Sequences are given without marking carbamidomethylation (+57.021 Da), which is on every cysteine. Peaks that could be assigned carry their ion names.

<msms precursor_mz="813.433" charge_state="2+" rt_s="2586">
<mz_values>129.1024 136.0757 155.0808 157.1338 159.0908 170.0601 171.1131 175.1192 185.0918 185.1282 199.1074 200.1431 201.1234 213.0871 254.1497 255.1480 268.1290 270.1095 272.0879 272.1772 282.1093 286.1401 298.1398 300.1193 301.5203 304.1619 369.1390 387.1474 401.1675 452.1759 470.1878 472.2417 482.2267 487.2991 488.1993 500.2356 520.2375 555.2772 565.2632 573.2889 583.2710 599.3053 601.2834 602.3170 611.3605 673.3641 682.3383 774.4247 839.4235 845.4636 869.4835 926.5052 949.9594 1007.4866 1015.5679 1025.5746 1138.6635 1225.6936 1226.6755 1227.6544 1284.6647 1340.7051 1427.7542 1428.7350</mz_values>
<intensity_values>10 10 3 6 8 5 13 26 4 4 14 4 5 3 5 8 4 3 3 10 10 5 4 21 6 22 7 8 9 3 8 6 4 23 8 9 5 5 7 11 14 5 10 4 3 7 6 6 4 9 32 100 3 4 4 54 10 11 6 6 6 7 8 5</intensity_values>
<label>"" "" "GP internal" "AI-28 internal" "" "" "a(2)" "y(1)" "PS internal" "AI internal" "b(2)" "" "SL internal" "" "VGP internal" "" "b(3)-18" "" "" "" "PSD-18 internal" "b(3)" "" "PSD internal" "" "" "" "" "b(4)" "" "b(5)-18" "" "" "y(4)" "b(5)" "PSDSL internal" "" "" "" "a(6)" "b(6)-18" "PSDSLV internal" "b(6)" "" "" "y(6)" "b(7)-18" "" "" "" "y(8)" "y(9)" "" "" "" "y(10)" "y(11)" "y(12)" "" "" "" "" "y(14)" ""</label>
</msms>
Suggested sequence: TPSDSLVGPVADQAIR, 99%
Mods: none
Calculated mass: 1624.8420 Da
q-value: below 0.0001
Measured neutral mass: 1624.851 Da
Residues whose order the peaks leave open: T1-P2, P9-V10, A11-D12, Q13-I15

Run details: The specimen is from Streptomyces peucetius subsp. caesius. The proteins were cleaved with trypsin. The fragmentation method was HCD, and the measurements were made on Q Exactive HF.